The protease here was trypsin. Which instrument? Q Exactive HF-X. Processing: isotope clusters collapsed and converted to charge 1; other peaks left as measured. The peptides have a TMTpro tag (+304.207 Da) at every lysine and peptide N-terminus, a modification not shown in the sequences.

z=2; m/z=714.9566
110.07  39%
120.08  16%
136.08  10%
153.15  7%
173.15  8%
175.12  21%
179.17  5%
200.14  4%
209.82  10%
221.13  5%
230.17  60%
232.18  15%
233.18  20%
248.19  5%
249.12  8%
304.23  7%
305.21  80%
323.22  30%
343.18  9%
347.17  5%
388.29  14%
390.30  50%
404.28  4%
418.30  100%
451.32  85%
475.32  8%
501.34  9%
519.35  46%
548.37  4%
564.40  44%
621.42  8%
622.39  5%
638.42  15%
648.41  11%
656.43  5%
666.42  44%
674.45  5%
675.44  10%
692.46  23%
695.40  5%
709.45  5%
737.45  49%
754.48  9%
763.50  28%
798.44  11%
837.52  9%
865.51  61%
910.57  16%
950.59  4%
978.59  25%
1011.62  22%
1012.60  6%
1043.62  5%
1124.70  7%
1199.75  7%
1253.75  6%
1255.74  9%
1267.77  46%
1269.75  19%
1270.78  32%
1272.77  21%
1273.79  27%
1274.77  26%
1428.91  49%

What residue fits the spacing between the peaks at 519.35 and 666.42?
Here the gap is 147.07, a match for phenylalanine (F) with its residue mass of 147.07.

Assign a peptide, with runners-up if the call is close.
LTFAQLK
Match confidence: 99%

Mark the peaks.
  120.08 Imm-F
  221.13 internal TF-CO
  249.12 internal TF
  305.21 tag ion
  347.17 internal FAQ
  390.30 a(1)
  418.30 b(1)
  451.32 y(1)
  501.34 b(2)-H2O
  519.35 b(2)
  564.40 y(2)
  638.42 a(3)
  648.41 b(3)-H2O
  666.42 b(3)
  674.45 y(3)-H2O
  675.44 y(3)-NH3
  692.46 y(3)
  737.45 b(4)
  763.50 y(4)
  837.52 a(5)
  865.51 b(5)
  910.57 y(5)
  978.59 b(6)
  1011.62 y(6)
  1428.91 prec

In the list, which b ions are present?
b1, b2, b3, b4, b5 and b6.

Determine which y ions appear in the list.
y1, y2, y3, y4, y5 and y6.